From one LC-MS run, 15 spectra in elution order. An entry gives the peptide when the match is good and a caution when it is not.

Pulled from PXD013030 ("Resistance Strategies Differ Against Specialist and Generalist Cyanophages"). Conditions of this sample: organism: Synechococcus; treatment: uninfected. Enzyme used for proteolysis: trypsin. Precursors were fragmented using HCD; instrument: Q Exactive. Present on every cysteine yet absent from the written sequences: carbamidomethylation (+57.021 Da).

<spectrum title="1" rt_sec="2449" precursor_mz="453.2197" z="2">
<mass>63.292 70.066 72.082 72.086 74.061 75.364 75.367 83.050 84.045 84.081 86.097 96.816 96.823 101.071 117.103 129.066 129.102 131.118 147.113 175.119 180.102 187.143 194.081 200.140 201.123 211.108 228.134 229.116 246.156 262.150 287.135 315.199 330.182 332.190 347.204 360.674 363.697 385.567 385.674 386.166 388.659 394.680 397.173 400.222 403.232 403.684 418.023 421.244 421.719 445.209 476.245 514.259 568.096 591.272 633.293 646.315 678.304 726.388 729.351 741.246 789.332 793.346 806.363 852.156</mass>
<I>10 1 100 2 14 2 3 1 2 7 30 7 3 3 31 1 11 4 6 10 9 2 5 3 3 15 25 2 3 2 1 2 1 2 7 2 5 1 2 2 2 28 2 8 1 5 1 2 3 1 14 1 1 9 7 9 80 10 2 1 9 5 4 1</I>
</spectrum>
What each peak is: y1 at 175.119, y2 at 246.156, y3 at 347.204, y4 at 476.245, y5 at 591.272, y6 at 678.304, y7 at 806.363, y7^2+ at 403.684, b2 at 228.134, y5-H2O^2+ at 287.135, y7-NH3 at 789.332, y7-H2O^2+ at 394.680, b2-NH3 at 211.108, a2 at 200.140, immonium V at 72.082, immonium T at 74.061, immonium E-H2O at 84.045, immonium Q at 101.071
Top candidate: VQSDETAR
Confidence: high, 99%
Intensity explained: 60%

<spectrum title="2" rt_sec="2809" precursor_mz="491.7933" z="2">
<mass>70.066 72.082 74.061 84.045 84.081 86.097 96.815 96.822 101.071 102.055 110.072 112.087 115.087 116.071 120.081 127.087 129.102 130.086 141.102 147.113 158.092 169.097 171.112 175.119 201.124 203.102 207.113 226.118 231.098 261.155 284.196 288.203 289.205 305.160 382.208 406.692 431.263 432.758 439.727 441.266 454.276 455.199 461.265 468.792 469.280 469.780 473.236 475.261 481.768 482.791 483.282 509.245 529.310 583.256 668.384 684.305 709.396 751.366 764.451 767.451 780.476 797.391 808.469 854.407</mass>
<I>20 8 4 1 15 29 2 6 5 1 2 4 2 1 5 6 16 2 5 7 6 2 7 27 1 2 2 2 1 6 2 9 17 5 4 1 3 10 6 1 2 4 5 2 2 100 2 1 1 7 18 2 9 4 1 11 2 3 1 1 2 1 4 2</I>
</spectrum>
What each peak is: y1 at 175.119, y5 at 529.310, y8^2+ at 441.266, b4 at 454.276, b7 at 709.396, b8 at 808.469, y1-NH3 at 158.092, y6-NH3 at 668.384, y7-NH3 at 767.451, y8-NH3^2+ at 432.758, a1 at 74.061, a2 at 171.112, a8 at 780.476, prec-H2O^2+ at 482.791, prec-NH3^2+ at 483.282, immonium P at 70.066, immonium V at 72.082, immonium R-NH3 at 112.087
Top candidate: TPVRPSAVR
Confidence: fairly high, 95%
Intensity explained: 30%

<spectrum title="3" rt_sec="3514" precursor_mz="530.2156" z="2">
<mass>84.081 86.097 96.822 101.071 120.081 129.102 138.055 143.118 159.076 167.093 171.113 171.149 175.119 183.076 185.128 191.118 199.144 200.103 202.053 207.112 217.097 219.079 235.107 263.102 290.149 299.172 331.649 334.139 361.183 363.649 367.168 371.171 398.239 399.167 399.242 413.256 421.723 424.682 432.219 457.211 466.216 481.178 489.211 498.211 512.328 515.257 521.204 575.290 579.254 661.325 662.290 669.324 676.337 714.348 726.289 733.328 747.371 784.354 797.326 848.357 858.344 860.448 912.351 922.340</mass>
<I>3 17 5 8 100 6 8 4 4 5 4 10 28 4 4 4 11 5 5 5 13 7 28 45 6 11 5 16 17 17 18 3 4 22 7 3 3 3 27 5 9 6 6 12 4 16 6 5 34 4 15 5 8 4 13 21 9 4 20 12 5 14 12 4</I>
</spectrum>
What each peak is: y1 at 175.119, y2 at 290.149, y3 at 361.183, y4 at 432.219, y5 at 579.254, y6 at 726.289, y6^2+ at 363.649, y7 at 797.326, y7^2+ at 399.167, y8 at 912.351, b2 at 263.102, b3 at 334.139, b4 at 481.178, y5-CH4SO at 515.257, y6-CH4SO at 662.290, y6-CH4SO^2+ at 331.649, y7-CH4SO at 733.328, y7-CH4SO^2+ at 367.168, y8-CH4SO at 848.357, a2 at 235.107, prec-H2O^2+ at 521.204, int. AM[Oxidation] at 219.079, immonium F at 120.081
Top candidate: FDAM[Oxidation]M[Oxidation]AADR
Confidence: high, 99%
Intensity explained: 66%

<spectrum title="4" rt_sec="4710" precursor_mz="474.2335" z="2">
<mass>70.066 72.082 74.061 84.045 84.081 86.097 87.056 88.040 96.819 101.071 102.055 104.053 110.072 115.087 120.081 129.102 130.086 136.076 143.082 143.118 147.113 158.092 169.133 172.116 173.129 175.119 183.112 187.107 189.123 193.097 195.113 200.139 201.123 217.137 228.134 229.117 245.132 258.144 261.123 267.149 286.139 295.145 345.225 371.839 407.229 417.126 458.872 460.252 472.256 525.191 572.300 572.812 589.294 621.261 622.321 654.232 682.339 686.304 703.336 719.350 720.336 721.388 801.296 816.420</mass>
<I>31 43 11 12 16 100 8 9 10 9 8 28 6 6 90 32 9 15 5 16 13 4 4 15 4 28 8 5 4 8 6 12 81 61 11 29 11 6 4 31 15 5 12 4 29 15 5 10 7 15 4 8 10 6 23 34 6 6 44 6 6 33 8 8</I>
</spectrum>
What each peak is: y1 at 175.119, y3 at 345.225, y4 at 460.252, y5 at 589.294, y6 at 703.336, y7 at 816.420, b2 at 245.132, y1-NH3 at 158.092, y6-NH3 at 686.304, a2 at 217.137, int. DLG at 286.139, immonium E-H2O at 84.045, immonium L/I at 86.097, immonium N at 87.056, immonium D at 88.040, immonium E at 102.055, immonium M at 104.053
Top candidate: MLNEDLGR
Confidence: high, 99%
Intensity explained: 33%

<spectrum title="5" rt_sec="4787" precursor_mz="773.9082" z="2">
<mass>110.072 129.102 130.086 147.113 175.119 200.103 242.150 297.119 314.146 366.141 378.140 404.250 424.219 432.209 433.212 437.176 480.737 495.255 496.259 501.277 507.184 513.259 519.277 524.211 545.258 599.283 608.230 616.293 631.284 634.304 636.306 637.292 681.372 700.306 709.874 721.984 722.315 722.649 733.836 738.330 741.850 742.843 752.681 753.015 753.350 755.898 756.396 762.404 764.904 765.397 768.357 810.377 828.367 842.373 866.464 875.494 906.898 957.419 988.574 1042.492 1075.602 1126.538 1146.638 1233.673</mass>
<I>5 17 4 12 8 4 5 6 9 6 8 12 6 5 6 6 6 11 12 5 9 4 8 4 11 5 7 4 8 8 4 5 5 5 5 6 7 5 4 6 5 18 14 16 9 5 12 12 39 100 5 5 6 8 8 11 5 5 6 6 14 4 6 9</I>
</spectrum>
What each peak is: y1 at 147.113, y4 at 404.250, y5 at 519.277, y6 at 634.304, y7 at 762.404, y8 at 875.494, y9 at 988.574, y10 at 1075.602, y11 at 1146.638, y12 at 1233.673, y13^2+ at 681.372, y14^2+ at 709.874, b3 at 314.146, y1-H2O at 129.102, y1-NH3 at 130.086, y6-H2O at 616.293, b3-NH3 at 297.119, b11-NH3 at 1126.538, prec-H2O^2+ at 764.904, prec-NH3^2+ at 765.397
Top candidate: QGQSASLIKDDGSIK
Confidence: high, 99%
Intensity explained: 48%

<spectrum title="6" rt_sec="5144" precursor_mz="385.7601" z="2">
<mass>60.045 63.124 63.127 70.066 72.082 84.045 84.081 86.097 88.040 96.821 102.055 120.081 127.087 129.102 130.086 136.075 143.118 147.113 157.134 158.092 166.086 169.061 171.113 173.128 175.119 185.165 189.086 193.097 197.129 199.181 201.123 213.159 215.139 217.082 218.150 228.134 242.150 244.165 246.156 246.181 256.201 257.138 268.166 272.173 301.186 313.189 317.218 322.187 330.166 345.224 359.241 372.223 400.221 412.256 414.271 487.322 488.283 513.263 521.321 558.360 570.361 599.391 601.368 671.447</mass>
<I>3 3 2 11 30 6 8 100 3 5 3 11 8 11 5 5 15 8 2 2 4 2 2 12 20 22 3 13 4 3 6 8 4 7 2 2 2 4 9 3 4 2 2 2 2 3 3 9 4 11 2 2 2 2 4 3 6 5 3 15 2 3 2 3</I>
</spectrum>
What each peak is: y1 at 147.113, b4 at 414.271, y1-H2O at 129.102, y1-NH3 at 130.086, immonium P at 70.066, immonium K-NH3 at 84.081, immonium L/I at 86.097
Top candidate: KALTPIK
Confidence: very low, 35%

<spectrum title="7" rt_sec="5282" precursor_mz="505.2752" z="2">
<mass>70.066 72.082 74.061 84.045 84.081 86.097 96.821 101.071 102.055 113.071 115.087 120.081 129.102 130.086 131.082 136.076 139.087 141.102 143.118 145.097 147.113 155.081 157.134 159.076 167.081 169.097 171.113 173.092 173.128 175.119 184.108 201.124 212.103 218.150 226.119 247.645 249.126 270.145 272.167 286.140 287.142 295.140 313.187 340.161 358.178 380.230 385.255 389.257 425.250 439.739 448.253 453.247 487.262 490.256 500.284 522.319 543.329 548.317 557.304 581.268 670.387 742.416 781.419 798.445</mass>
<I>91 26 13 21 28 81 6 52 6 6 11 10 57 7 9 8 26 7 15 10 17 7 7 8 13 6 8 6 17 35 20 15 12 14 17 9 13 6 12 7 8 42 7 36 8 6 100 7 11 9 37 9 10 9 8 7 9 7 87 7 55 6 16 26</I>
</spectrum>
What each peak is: y1 at 175.119, b2 at 201.124, y5-NH3^2+ at 340.161, y7-NH3^2+ at 453.247, a2 at 173.128, immonium L/I at 86.097, immonium Y at 136.076
Top candidate: SLLSDYRR
Confidence: medium, 70%

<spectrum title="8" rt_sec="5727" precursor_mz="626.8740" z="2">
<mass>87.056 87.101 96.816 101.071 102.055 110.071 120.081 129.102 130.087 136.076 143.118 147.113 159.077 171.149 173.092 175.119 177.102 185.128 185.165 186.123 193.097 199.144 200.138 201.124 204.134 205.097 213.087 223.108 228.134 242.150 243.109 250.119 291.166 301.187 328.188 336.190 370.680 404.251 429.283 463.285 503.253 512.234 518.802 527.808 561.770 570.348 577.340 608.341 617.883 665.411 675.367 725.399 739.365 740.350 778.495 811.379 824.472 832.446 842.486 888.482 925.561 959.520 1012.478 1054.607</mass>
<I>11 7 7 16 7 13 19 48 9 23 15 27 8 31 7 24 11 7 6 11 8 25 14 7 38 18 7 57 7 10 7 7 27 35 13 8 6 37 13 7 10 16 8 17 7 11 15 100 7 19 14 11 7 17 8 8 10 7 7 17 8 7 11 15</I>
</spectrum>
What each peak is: y1 at 147.113, y2 at 204.134, y3 at 301.187, y4 at 429.283, y6 at 665.411, y7 at 778.495, y8 at 925.561, y8^2+ at 463.285, y9 at 1054.607, y9^2+ at 527.808, y10^2+ at 577.340, b2 at 199.144, b3 at 328.188, b6 at 725.399, b7 at 824.472, y1-H2O at 129.102, y1-NH3 at 130.087, y2-H2O at 186.123, y9-H2O^2+ at 518.802, a2 at 171.149, immonium E at 102.055, immonium H at 110.071, immonium F at 120.081
Top candidate: VVEFLHVKPGK
Confidence: high, 99%
Intensity explained: 40%

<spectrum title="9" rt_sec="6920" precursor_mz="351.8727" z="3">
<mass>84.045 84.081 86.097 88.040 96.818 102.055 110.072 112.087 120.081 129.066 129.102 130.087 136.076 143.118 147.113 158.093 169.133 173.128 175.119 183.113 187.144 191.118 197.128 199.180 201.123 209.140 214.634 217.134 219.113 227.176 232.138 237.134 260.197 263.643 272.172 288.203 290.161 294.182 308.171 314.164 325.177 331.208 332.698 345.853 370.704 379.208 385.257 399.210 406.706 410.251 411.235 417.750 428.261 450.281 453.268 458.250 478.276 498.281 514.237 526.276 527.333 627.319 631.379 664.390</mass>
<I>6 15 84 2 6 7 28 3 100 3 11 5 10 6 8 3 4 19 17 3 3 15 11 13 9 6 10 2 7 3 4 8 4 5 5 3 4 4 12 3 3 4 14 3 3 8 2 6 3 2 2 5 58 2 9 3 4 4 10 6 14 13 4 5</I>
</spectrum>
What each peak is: y1 at 175.119, y3 at 399.210, y4 at 514.237, y5 at 627.319, y5^2+ at 314.164, y6^2+ at 370.704, b2 at 227.176, y1-NH3 at 158.093, a2 at 199.180, immonium L/I at 86.097, immonium D at 88.040, immonium H at 110.072, immonium R-NH3 at 112.087
Top candidate: LLSLLDSHR
Confidence: high, 99%
Intensity explained: 28%

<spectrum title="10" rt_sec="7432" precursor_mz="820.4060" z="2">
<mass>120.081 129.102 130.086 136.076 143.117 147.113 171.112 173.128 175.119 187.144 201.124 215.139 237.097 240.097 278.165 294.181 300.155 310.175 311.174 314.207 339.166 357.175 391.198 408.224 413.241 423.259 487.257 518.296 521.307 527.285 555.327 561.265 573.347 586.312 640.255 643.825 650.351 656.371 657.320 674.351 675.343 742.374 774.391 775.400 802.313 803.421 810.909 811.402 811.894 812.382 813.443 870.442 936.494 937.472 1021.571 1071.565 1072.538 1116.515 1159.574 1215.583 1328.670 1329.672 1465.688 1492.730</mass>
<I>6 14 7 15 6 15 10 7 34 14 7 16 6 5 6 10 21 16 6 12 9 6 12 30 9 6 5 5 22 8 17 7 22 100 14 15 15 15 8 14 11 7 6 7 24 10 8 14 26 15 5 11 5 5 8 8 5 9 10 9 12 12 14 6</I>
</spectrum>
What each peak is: y1 at 175.119, y4 at 573.347, y10^2+ at 586.312, y11^2+ at 643.825, b6 at 640.255, b13 at 1465.688, y7-NH3 at 870.442, prec-H2O^2+ at 811.402, prec-NH3^2+ at 811.894
Top candidate: [Gln->pyro-Glu]-QLEDNGIQADRLER
Confidence: fairly high, 90%
Intensity explained: 30%

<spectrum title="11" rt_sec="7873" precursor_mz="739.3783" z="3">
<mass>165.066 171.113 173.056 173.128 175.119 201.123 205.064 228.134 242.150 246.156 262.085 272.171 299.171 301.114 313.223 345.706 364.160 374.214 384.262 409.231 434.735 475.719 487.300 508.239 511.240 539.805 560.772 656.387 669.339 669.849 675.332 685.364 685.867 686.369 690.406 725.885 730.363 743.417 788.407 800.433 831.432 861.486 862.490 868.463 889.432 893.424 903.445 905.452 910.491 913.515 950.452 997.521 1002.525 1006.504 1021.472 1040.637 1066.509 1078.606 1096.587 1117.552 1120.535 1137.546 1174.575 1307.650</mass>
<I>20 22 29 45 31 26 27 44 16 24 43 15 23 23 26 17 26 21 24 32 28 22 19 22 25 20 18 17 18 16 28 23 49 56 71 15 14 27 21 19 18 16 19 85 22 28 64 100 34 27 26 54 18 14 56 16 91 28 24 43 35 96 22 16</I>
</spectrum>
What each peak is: y1 at 175.119, y3 at 409.231, y6 at 690.406, y6^2+ at 345.706, y8 at 910.491, y9 at 997.521, y10 at 1096.587, b3 at 242.150, b10^2+ at 475.719, b11 at 1021.472, b11^2+ at 511.240, b12 at 1120.535, b12^2+ at 560.772, int. GAV at 228.134, int. AGAV at 299.171
Top candidate: AGIHNDVDAGAVVSGYPAIPHR
Confidence: fairly high, 90%
Intensity explained: 25%

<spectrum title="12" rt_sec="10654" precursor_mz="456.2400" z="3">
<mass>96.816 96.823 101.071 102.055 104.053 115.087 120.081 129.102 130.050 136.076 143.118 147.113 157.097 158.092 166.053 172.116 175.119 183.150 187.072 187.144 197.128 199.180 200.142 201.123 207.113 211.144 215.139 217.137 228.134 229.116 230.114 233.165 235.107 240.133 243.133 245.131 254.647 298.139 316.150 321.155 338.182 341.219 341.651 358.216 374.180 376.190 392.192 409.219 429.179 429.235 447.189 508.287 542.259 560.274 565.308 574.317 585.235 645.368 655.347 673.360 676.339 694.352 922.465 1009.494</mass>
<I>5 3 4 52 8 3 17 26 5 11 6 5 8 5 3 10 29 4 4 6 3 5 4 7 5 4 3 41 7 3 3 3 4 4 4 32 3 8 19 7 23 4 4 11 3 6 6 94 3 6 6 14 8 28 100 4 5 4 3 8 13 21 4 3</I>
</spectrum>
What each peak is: y1 at 175.119, y2 at 338.182, y3 at 409.219, y4 at 508.287, y4^2+ at 254.647, y5 at 565.308, y6 at 694.352, y8 at 922.465, y9 at 1009.494, b2 at 245.131, b3 at 358.216, b5 at 560.274, b6 at 673.360, y1-NH3 at 158.092, y2-NH3 at 321.155, y3-NH3 at 392.192, y6-H2O at 676.339, b5-H2O at 542.259, b6-H2O at 655.347, a2 at 217.137, int. GV-CO at 129.102, int. GV at 157.097, int. EG at 187.072, int. LS at 201.123, int. AY-CO at 207.113, int. LE-CO at 215.139, int. GVA at 228.134, int. DL at 229.116, int. AY at 235.107, int. LE at 243.133, int. LSD-H2O at 298.139, int. LSD at 316.150, int. ILSD at 429.235, immonium E at 102.055, immonium M at 104.053, immonium Y at 136.076
Top candidate: MILSDLEGVAYR
Confidence: high, 99%
Intensity explained: 82%

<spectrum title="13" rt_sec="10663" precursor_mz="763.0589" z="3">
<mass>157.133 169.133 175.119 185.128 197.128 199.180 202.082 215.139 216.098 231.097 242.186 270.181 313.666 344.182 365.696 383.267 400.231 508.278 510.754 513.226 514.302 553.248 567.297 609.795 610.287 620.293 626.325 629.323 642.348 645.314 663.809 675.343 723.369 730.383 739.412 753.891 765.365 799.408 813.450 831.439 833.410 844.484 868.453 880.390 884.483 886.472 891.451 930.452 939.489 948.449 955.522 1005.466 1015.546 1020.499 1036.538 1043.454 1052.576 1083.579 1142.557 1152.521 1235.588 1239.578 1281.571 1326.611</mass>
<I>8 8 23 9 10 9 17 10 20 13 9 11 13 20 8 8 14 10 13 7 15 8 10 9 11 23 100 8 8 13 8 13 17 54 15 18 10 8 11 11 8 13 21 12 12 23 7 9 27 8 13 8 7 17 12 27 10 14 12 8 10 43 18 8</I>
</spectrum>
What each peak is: y1 at 175.119, y4 at 400.231, y6 at 626.325, y6^2+ at 313.666, y7 at 739.412, y8 at 868.453, y9 at 939.489, y10 at 1052.576, y20^2+ at 1036.538, b2 at 216.098, b6 at 610.287, b7 at 723.369, b12 at 1235.588, int. PPAEL at 508.278
Top candidate: SQPPAELPSAQELAEIPEGPAR
Confidence: fairly high, 90%
Intensity explained: 32%

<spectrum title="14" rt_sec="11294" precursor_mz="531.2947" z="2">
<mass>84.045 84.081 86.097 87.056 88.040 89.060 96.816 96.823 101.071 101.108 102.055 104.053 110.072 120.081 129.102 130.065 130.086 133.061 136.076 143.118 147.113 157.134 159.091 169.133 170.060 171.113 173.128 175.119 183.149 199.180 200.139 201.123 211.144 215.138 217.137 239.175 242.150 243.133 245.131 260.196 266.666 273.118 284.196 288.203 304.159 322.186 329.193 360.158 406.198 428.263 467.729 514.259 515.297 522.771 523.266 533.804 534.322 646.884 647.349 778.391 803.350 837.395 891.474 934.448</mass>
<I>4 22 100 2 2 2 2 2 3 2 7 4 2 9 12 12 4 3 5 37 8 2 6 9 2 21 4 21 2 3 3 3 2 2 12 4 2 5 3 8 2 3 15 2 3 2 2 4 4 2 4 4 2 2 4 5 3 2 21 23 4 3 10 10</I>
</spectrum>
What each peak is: y1 at 175.119, y2 at 322.186, y4^2+ at 266.666, y5 at 647.349, y6 at 778.391, y7 at 891.474, b2 at 171.113, b3 at 284.196, y4-NH3 at 515.297, a2 at 143.118, int. PL-CO at 183.149, int. PL at 211.144, int. LM-CO at 217.137, int. LM at 245.131, int. LMD at 360.158, immonium L/I at 86.097, immonium D at 88.040, immonium M at 104.053, immonium F at 120.081
Top candidate: GLLMDPLFR
Confidence: high, 99%
Intensity explained: 59%

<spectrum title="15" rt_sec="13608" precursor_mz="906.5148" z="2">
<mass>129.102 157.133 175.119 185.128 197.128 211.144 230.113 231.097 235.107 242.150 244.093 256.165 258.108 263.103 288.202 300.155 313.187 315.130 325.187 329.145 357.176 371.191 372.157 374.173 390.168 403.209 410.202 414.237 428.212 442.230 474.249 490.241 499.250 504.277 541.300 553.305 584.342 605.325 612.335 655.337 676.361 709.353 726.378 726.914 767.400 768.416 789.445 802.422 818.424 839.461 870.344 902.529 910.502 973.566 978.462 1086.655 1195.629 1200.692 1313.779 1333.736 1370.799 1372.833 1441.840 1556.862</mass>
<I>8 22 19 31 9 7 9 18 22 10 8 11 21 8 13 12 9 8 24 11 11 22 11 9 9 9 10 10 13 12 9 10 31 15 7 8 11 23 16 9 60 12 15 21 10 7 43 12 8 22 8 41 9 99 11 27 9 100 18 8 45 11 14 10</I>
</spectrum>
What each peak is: y1 at 175.119, y2 at 288.202, y4 at 504.277, y5 at 605.325, y6 at 676.361, y7 at 789.445, y8 at 902.529, y9 at 973.566, y10 at 1086.655, y11 at 1200.692, y12 at 1313.779, y13 at 1370.799, y14 at 1441.840, y15 at 1556.862, b2 at 185.128, b3 at 256.165, b4 at 371.191, b5 at 442.230, b6 at 499.250, b7 at 612.335, b8 at 726.378, b9 at 839.461, b10 at 910.502, b8-NH3 at 709.353, a2 at 157.133, a5 at 414.237, a7 at 584.342, int. AGI at 242.150, int. DAG at 244.093, int. ADA at 258.108, int. LAD at 300.155, int. ADAG at 315.130, int. DAGI at 357.176
Top candidate: ALADAGINIALIATSEIR
Confidence: high, 99%
Intensity explained: 71%